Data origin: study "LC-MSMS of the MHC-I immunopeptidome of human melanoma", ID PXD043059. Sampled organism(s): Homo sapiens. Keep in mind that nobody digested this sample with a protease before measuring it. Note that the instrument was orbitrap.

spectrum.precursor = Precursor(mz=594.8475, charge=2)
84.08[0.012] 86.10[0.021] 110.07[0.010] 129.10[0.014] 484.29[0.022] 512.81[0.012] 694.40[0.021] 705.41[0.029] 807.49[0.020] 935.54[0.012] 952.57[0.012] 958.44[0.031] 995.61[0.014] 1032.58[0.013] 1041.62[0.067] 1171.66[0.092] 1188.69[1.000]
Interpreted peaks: 705.41: y6; 1032.58: y9; 484.29: b4; 952.57: b8; 694.40: b6-NH3; 807.49: b7-NH3; 935.54: b8-NH3; 1188.69: precursor; 86.10: immonium L/I
Candidates:
  RVIDRAIQAF | good, 90%
Modified residues: none
Elemental formula: C53H89N17O14
Error: +2.5 ppm
Explained intensity: 82%
Source protein: Acyl-CoA dehydrogenase family member 10 (ACAD10, Q6JQN1)
Observed mass: 1187.680 Da
Stretches of unproven order: V2-D4, R5-Q8, A9-F10